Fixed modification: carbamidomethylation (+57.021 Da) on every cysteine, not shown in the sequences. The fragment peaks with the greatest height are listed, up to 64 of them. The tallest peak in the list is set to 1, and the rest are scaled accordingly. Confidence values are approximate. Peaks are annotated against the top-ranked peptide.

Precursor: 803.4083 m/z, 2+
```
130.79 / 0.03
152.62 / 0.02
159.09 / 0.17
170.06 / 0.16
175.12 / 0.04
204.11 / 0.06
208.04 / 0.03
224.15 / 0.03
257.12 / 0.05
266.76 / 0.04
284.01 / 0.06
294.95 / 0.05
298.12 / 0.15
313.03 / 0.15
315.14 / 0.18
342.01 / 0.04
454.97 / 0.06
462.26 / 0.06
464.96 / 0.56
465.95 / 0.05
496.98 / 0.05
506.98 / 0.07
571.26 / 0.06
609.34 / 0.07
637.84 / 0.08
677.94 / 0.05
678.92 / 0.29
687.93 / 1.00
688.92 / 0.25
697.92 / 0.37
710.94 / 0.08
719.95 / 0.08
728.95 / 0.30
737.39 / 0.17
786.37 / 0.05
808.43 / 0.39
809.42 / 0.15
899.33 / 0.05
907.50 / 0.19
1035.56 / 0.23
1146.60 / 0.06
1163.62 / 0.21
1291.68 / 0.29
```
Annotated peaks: 159.09 Imm-W, 175.12 y1, 298.12 b2-NH3, 315.14 b2, 462.26 y4, 571.26 b4, 609.34 y5, 737.39 y6, 808.43 y7, 907.50 y8, 1035.56 y9, 1146.60 y10-NH3, 1163.62 y10, 1291.68 y11
First choice: WQQQQVAQFSTVR
Reliability: high, 99%
Competing matches: none close
Molecular formula: C71H108N22O21
Mass error: -2.4 ppm
Bond coverage: 9 of 12
Protein match: Gem-associated protein 2 (GEMIN2, O14893)
Protein positions: 102-114

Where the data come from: Source organism: Homo sapiens. Fragmentation: HCD.